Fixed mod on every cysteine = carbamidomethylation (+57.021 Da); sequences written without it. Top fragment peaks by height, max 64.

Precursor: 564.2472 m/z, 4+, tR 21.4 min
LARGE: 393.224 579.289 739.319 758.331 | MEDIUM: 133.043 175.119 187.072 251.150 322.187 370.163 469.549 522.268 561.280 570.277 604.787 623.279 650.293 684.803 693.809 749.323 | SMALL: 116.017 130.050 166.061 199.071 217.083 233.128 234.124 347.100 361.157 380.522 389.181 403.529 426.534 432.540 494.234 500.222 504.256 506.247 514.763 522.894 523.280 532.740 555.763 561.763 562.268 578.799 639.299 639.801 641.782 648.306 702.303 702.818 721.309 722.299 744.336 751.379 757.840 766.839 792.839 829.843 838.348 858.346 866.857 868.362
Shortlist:
1. IHNEEKPYQCSECGEAFR	firm, 99%
Monoisotopic mass: 2252.9579 Da
Precursor mass error: +0.8 ppm
Bond coverage: 14 of 17
Precursor neutral mass: 2252.960 Da
Order not fixed by the main ion series: I1-H2, N3-E4, P7-Y8
Fragment assignments:
imm. C(cam)	133.043
y1	175.119
int GE	187.072
int SE-H2O	199.071
int SE	217.083
b2	251.150
y2	322.187
int ECG	347.100
y6-H2O++	361.157
y6++	370.163
b9+++	380.522
int PYQ	389.181
y3	393.224
b4	494.234
y4-H2O	504.256
b8++	506.247
y4	522.268
y5-H2O	561.280
b9-NH3++	561.763
b9-NH3++ 13C	562.268
b9++	570.277
y5	579.289
b5	623.279
b10-NH3++	641.782
b10++	650.293
b11-H2O++	684.803
b11++	693.809
y6-H2O	721.309
y6-NH3	722.299
y6	739.319
b12-H2O++	749.323
b6	751.379
b12++	758.331
b13++	838.348
b14-NH3++	858.346
b14++	866.857
y7	868.362

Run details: Recorded for this sample: run type: standard. Peptides were fragmented with HCD. Material: synthetic peptides.